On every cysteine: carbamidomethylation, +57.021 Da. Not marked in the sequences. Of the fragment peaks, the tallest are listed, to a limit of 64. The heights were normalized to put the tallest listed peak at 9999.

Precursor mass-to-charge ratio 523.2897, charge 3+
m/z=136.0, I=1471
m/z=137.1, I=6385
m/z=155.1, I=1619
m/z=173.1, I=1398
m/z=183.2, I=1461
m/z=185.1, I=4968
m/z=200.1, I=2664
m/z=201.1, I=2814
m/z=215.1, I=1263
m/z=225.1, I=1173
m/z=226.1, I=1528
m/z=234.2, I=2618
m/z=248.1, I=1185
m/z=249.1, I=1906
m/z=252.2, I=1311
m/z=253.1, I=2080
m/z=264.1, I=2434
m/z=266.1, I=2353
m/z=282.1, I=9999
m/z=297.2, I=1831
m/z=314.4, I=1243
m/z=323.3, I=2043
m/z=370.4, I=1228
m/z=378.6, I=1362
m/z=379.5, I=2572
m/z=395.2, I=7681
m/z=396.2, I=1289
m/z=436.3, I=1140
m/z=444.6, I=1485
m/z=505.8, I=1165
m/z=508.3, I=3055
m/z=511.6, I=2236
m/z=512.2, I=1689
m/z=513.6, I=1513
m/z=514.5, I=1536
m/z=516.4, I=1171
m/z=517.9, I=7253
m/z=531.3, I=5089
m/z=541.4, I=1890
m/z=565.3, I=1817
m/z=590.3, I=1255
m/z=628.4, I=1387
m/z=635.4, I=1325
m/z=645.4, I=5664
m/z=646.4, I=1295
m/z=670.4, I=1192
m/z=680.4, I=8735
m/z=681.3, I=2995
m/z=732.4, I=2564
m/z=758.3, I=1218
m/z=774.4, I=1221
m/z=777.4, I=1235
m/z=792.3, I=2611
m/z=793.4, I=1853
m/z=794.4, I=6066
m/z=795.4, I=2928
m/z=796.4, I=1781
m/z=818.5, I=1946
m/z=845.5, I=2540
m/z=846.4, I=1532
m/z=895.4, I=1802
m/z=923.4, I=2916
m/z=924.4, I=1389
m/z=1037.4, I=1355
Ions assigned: y1 at 185.1, y2 at 282.1, y3 at 395.2, y4 at 531.3, y5 at 645.4, y5++ at 323.3, y6 at 774.4, y7++ at 444.6, b2 at 266.1, b4 at 508.3, b5 at 565.3, b6 at 680.4, b7 at 794.4, b8 at 923.4, b9 at 1037.4, y2-H2O at 264.1, y5-NH3 at 628.4, b2-H2O at 248.1, b2-NH3 at 249.1, y3 13C at 396.2, y5 13C at 646.4, b6 13C at 681.3, b7 13C at 795.4, b8 13C at 924.4
Likeliest peptide: VR(+10)IEGDNENK(+8)LPR(+10)
Match confidence: confident
Theoretical neutral mass: 1566.8472 Da | Precursor error: +0.0 ppm | Intensity explained: 51% | Cleavages seen: 10 of 12 | Protein match: RNA-binding protein FXR1 (FXR1, P51114) | Protein positions: 316-328 | Stretches of unproven order: V1-R2, I3-E4

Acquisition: Species: Homo sapiens. MS instrument: Orbitrap Fusion. Fragment tolerance: 0.5 m/z.